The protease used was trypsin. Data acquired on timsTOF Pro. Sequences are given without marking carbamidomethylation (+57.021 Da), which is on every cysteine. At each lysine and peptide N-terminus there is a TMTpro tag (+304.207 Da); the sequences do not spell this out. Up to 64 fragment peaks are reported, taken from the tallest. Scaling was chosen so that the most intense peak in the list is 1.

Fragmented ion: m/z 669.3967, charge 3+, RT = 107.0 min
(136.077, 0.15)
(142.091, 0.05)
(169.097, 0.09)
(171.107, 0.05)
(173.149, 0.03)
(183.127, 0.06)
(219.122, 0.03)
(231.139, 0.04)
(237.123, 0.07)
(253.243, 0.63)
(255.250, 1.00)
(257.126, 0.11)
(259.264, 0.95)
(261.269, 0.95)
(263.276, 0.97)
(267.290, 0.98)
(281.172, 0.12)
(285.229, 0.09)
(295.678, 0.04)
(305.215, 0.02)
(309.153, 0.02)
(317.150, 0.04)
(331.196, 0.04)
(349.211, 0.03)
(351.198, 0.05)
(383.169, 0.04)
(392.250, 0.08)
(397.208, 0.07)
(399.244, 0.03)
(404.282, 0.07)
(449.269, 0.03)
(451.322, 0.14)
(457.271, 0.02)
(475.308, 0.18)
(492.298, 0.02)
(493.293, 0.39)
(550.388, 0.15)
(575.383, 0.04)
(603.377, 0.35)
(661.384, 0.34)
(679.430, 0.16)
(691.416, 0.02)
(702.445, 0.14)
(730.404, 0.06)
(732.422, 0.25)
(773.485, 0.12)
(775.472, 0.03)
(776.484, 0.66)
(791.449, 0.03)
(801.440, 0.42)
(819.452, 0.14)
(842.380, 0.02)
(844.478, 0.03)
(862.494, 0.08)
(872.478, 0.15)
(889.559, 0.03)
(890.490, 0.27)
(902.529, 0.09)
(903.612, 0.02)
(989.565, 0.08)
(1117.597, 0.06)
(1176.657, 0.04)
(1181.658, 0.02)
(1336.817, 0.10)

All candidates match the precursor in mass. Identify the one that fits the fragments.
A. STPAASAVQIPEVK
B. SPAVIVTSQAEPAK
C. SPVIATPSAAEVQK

A (STPAASAVQIPEVK).

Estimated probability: 99%
Peak labels:
- y1, 451.322
- y2, 550.388
- y3, 679.430
- y4, 776.484
- y5, 889.559
- b1, 392.250
- b2, 493.293
- b4, 661.384
- b5, 732.422
- b6, 819.452
- b7, 890.490
- b8, 989.565
- b6-H2O, 801.440
- b7-H2O, 872.478
- a7, 862.494
- tag ion, 305.215